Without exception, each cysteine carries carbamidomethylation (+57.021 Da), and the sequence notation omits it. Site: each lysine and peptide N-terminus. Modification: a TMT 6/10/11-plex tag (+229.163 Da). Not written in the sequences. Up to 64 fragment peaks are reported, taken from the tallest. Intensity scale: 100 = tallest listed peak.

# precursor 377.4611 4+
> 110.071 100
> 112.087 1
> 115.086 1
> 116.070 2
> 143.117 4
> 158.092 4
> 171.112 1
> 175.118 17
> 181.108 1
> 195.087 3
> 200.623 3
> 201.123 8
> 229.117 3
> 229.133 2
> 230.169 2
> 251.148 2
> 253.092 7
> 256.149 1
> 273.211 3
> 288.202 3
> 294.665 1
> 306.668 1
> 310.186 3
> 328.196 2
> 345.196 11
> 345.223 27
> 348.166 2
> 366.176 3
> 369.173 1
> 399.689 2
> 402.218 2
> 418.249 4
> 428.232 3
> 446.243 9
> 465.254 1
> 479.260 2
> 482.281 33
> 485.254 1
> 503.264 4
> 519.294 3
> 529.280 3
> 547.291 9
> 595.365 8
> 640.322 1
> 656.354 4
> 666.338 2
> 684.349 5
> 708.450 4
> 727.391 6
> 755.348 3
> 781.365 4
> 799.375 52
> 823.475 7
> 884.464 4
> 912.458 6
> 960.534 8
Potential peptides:
  DTTHDLLHGLR - 99%
PTMs: only the fixed ones
Calculated mass: 1505.8153 Da
Mass error: -0.0 ppm
Share of listed intensity explained: 90%
Species: Nematostella vectensis
Neutral mass: 1505.815 Da
Order not fixed by the main ion series: none
Fragment matches: y1 175.118, y2 288.202, y3 345.223, y4 482.281, y5 595.365, y6 708.450, y7 823.475, y8 960.534, b1 345.196, b2 446.243, b3 547.291, b4 684.349, b5 799.375, b6 912.458, y1-NH3 158.092, y3-NH3 328.196, y4-NH3 465.254, b2-H2O 428.232, b3-H2O 529.280, b4-H2O 666.338, b5-H2O 781.365, a2 418.249, a3 519.294, a4 656.354, a6 884.464, internal GL-CO 143.117, internal GL 171.112, internal HG 195.087, internal DL-CO 201.123, internal DL 229.117, internal LH 251.148, internal HD 253.092, internal HDL 366.176, internal HDLL 479.260, imm. H 110.071, imm. R-NH3 112.087, cleaved tag 230.169

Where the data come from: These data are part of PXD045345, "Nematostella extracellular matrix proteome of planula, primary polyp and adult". organism=Nematostella vectensis. Experimental condition: material: decellularized mesoglea (extracellular matrix). Protein cleavage by trypsin. The data come from Q Exactive.